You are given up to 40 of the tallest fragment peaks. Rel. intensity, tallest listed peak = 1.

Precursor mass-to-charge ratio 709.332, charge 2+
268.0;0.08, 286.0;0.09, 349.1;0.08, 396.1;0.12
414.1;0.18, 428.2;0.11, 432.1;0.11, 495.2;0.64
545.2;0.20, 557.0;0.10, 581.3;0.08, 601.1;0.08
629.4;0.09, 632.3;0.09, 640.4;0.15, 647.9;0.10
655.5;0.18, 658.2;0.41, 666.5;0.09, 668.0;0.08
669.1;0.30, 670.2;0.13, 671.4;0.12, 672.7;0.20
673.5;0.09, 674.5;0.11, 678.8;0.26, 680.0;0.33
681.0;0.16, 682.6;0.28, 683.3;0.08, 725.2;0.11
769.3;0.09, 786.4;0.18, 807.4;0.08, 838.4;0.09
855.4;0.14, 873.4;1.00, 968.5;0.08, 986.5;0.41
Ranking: {"(+27.99)-STSQLSQTESGHK": "70%", "S(+27.99)TSQLSQTESGHK": "10%", "ST(+27.99)SQLSQTESGHK": "5%"}
Same sequence; the site is what is uncertain.
Precursor neutral mass: 1416.649 Da
Matched peaks (first sequence):
mz,ion
286.0,b3-H2O
414.1,b4-H2O
428.2,y4
432.1,b4
545.2,b5
601.1,y11^2
632.3,b6
658.2,y6
769.3,y7-NH3
786.4,y7
855.4,y8-H2O
873.4,y8
968.5,y9-H2O
986.5,y9

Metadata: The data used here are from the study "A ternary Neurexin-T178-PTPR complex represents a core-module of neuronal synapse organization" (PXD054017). Organisms in this study: Mus musculus and Rattus norvegicus. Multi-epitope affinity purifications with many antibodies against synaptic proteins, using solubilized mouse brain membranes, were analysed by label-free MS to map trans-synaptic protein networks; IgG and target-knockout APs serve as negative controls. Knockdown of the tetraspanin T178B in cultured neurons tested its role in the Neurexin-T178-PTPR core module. Sample details: material: brain membrane fraction; genotype: NRX3 knockout; treatment: affinity purification with anti-NRX3; method: Orbitrap Elite, CID top10. The sample was digested using trypsin. Fragmentation was carried out by CID. Low-resolution MS/MS; allow 0.5 m/z on fragment masses.